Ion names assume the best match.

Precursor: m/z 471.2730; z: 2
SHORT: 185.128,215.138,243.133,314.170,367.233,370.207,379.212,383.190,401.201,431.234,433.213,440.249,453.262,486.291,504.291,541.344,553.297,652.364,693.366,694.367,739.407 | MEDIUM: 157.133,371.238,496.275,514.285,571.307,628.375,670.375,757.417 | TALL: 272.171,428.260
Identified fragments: y2 272.171, y3 371.238, y4 428.260, y5 541.344, y6 628.375, y7 757.417, y7 2+ 379.212, b2 185.128, b3 314.170, b4 401.201, b5 514.285, b6 571.307, b7 670.375, y7-H2O 739.407, y7-H2O 2+ 370.207, b4-H2O 383.190, b5-H2O 496.275, b6-H2O 553.297, b7-H2O 652.364, a2 157.133, a5 486.291, int IE-CO 215.138, int IE 243.133, int LGVP 367.233
Shortlist: {"AIESLGVPR": "99%"}
Share of listed intensity explained: 96%
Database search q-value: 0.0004
Precursor neutral mass: 940.531 Da

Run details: Proteolysis: trypsin. MS/MS on LTQ Orbitrap Velos, fragmentation by CID.